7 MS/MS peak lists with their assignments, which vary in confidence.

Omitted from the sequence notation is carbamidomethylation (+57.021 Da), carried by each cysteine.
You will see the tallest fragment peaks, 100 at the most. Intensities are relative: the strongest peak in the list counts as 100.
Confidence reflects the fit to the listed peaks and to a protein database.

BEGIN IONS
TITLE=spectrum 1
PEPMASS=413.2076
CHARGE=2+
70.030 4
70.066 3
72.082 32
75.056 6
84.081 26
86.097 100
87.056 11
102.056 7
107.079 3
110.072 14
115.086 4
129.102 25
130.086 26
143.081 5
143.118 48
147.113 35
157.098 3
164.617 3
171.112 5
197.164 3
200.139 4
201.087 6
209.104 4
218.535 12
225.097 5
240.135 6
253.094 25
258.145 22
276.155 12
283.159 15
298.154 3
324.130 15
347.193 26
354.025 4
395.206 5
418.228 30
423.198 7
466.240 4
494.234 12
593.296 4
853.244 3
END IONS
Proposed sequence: KEAAM(+15.99)EK via the M+3 peak (high, 99%)
Share of listed intensity explained: 30% | Order not shown by the fragments: K1-E2
Assignments: 84.081 = imm(K-NH3) | 102.056 = imm(E) | 129.102 = y1-H2O+ | 130.086 = y1-NH3+ | 147.113 = y1+ | 240.135 = b2-H2O+ | 258.145 = b2+ | 276.155 = y2+ | 423.198 = y3+ | 494.234 = y4+

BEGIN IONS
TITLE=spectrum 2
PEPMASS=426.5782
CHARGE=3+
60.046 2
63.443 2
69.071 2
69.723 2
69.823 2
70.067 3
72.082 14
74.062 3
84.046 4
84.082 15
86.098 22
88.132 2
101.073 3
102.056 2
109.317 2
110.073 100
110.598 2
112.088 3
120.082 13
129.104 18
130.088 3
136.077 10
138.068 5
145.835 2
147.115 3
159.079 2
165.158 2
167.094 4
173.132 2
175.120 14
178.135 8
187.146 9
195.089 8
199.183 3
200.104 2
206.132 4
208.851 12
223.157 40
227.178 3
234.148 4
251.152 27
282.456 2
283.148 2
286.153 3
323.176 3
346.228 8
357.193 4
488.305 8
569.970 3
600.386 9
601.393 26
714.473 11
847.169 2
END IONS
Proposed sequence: (+42.01)-AMYRLLN(+0.98)IIK (high, 99%)
Share of listed intensity explained: 28% | Order not shown by the fragments: A1-R4
Assignments: 74.062 = y1++ | 84.082 = imm(K-NH3) | 86.098 = imm(L/I) | 112.088 = imm(R-NH3) | 129.104 = y1-H2O+ | 130.088 = y1-NH3+ | 136.077 = imm(Y) | 147.115 = y1+ | 187.146 = y3++ | 488.305 = y4+ | 601.393 = y5+ | 714.473 = y6+

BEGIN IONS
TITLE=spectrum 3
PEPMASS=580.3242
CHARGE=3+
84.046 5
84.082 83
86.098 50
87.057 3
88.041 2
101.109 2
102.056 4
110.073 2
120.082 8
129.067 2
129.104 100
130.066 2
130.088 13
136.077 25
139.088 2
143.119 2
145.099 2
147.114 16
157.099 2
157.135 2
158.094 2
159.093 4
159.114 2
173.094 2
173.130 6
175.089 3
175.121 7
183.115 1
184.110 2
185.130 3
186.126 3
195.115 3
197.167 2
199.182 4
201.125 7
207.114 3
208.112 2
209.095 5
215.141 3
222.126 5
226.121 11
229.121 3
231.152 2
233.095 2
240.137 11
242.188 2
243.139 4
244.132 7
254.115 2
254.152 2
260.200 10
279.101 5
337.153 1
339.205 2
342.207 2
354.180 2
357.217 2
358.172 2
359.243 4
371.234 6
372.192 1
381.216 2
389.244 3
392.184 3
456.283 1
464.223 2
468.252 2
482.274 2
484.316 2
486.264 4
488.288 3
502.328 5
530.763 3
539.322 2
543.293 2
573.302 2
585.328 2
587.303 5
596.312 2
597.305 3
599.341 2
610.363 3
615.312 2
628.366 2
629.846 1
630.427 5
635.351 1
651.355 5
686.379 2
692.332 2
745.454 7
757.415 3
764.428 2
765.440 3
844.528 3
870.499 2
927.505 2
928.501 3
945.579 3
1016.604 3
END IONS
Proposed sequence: no confident match

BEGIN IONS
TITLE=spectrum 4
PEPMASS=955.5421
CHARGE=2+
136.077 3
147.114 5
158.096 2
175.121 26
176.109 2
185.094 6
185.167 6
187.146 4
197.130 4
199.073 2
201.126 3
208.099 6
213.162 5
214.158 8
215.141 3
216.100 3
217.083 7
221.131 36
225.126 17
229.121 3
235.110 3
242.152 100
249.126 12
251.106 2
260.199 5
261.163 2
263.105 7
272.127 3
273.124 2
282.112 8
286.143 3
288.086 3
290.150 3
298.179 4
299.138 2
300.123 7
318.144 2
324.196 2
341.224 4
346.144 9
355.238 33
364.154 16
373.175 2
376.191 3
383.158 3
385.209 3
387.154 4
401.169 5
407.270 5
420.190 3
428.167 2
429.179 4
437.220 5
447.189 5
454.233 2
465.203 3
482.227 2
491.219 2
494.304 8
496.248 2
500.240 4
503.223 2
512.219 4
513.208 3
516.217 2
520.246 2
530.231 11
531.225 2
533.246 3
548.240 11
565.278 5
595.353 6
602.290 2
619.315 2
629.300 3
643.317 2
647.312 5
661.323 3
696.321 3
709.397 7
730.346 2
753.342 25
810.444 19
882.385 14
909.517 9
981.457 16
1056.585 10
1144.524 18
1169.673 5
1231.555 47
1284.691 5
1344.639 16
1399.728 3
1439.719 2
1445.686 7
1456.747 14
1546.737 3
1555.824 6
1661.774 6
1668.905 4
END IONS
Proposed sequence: no reliable match

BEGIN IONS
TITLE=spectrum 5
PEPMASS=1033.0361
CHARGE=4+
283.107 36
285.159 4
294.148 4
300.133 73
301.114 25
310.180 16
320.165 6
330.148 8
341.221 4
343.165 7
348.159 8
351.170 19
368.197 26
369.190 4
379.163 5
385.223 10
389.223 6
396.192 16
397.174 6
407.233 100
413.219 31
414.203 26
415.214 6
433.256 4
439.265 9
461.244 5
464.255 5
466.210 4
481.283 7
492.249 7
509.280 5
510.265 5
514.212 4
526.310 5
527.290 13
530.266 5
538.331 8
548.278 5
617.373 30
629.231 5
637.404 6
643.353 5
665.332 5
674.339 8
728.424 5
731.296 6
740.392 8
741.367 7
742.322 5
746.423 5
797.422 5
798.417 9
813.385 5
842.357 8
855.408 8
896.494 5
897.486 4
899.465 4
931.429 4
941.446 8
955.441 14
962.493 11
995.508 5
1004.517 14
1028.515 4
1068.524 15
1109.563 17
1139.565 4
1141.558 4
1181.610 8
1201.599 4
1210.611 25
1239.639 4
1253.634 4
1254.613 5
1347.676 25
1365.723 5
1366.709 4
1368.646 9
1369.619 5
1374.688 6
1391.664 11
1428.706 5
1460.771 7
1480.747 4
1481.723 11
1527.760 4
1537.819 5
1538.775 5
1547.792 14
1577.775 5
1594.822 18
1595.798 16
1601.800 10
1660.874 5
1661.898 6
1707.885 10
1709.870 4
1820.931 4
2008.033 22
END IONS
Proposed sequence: none found

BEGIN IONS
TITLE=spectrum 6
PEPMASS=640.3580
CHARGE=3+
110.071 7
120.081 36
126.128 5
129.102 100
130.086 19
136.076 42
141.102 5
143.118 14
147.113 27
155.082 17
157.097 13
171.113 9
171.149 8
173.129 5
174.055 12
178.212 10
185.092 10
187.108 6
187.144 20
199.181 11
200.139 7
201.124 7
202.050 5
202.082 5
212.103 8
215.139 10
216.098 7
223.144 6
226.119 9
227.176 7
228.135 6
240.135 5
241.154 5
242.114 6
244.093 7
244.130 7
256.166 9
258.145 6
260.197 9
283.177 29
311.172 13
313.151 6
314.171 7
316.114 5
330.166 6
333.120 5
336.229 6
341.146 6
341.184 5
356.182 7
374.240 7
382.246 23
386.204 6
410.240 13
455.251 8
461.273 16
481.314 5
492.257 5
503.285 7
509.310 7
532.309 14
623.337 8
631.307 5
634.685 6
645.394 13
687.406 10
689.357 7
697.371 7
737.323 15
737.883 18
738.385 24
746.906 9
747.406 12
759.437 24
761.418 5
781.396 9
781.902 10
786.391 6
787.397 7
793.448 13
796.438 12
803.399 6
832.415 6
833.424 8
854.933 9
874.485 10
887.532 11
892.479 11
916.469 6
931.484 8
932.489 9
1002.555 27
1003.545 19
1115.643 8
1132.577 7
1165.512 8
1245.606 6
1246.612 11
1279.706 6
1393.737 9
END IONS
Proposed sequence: unknown

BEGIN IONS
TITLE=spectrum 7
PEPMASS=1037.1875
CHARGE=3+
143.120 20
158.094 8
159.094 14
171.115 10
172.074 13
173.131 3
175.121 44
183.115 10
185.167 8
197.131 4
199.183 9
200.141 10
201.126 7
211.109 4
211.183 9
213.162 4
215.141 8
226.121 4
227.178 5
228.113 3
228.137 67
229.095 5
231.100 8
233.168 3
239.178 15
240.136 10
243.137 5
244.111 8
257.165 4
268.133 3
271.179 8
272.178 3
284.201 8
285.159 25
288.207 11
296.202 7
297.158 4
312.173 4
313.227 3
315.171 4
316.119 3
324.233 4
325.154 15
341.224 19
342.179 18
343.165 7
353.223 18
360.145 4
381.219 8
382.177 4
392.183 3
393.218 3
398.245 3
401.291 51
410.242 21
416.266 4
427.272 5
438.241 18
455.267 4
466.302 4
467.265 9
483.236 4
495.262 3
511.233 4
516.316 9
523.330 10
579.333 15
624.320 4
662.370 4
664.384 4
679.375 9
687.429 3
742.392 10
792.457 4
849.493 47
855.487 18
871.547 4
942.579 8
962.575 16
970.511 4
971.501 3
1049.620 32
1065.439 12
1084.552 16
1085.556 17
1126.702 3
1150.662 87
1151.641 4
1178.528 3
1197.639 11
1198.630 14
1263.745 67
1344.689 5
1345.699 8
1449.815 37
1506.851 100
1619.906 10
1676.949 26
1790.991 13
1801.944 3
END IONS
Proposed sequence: no confident match

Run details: Biological source: Borreliella burgdorferi. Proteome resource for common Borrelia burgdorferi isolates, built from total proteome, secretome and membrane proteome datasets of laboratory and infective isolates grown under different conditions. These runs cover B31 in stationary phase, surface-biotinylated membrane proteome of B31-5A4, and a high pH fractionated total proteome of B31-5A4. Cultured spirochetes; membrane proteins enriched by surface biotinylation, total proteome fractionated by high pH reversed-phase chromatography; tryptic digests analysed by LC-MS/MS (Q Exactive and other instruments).